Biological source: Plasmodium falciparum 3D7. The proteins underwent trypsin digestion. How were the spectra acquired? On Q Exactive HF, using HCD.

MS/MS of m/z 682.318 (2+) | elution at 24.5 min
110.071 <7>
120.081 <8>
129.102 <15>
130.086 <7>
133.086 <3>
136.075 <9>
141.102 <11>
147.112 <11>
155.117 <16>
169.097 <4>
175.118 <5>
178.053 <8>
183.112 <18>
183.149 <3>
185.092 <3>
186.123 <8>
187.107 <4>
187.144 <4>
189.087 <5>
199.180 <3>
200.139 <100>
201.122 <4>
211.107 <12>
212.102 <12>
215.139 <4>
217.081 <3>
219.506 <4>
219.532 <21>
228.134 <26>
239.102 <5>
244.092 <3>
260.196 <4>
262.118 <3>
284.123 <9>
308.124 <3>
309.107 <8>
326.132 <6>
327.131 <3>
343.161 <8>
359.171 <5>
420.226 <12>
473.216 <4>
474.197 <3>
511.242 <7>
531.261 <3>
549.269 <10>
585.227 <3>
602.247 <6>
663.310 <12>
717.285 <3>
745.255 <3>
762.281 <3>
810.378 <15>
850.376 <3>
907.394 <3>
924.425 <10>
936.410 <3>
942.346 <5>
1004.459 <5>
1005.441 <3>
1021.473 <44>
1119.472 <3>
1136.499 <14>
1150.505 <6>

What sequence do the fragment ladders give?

Charge 2+ and m/z 682.318 put the neutral mass of the precursor at 1362.621 Da.

y ions in order from the C-terminus, measured from water plus a proton (19.018):
y1 147.112: +128.094 = K
y2 260.196: +113.084 = L/I
y3 420.226: +160.030 = C(+57.02)
y4 549.269: +129.043 = E
y5 663.310: +114.041 = N
y6 810.378: +147.068 = F
y7 924.425: +114.047 = N
y8 1021.473: +97.048 = P
y9 1136.499: +115.026 = D
MH+ exceeds the last y ion by 227.13, corresponding to tentatively A + R, or L/I + N, or Q + V, order unknown

b ladder, starting at 1.007 for a proton, read from the N-terminus:
b2 228.134: +227.127 = tentatively A + R, or L/I + N, or Q + V, order unknown
b3 343.161: +115.027 = D

These singly charged ions give only part of the sequence: [227.127 Da]DPNFNEC(+57.02)LK. I and L are not distinguished.

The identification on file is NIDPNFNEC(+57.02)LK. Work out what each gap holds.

227.127 = NI (calculated 227.127)
The peptide's calculated mass is 1362.624 Da.

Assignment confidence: 99%
Assigned peaks:
immonium F: 120.081
y1-18: 129.102
y1-17: 130.086
y1: 147.112
a2: 200.139
b2-17: 211.107
internal-PN: 212.102
b2: 228.134
internal-NE: 244.092
y2: 260.196
internal-NF: 262.118
b3-17: 326.132
internal-DPN: 327.131
b3: 343.161
internal-PNF: 359.171
y3: 420.226
internal-PNFN: 473.216
internal-DPNF: 474.197
y8^2+: 511.242
y4-18: 531.261
y4: 549.269
y5: 663.310
internal-PNFNEC(+57.02): 762.281
y6: 810.378
y7-17: 907.394
y7: 924.425
y8: 1021.473
y9-17: 1119.472
y9: 1136.499